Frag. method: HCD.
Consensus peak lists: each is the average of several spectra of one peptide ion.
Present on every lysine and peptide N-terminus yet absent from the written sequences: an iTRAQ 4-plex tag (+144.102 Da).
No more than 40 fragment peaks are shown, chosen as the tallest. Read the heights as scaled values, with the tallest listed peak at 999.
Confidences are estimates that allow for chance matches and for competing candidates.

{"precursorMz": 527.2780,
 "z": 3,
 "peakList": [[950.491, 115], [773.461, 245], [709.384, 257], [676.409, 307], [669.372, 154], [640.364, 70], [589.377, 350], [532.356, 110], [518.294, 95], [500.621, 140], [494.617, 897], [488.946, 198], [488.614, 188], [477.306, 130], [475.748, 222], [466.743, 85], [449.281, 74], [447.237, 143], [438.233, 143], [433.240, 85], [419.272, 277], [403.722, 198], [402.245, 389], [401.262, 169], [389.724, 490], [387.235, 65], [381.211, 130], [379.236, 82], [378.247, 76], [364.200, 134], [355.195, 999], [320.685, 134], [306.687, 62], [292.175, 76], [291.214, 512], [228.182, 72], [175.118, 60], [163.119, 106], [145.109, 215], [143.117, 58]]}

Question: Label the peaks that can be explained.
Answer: 145.109 whole tag; 291.214 y1; 292.175 b5^2; 320.685 b6^2; 355.195 b7-H3PO4^2; 387.235 y6^2; 401.262 y2-H2O; 402.245 y2-NH3; 403.722 b8-H3PO4^2; 419.272 y2; 447.237 b9-H3PO4^2; 475.748 b10-H3PO4^2; 494.617 precursor-H3PO4^3; 532.356 y3; 589.377 y4; 640.364 b6; 676.409 y5; 709.384 b7-H3PO4; 773.461 y6; 950.491 b10-H3PO4

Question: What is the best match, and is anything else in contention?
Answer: ARGPGGS(ph)PSGLQK
How sure: 99%

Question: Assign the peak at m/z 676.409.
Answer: Ion y5 is the peak at m/z 676.409: the last 5 residues (SGLQK), charge 1+.

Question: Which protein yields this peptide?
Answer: Protein phosphatase 1 regulatory subunit 14A (Ppp1r14a, Q91VC7), residues 20 to 32.

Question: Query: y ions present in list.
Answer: y1, y2, y3, y4, y5 and y6.

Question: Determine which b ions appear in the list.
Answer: b5 and b6.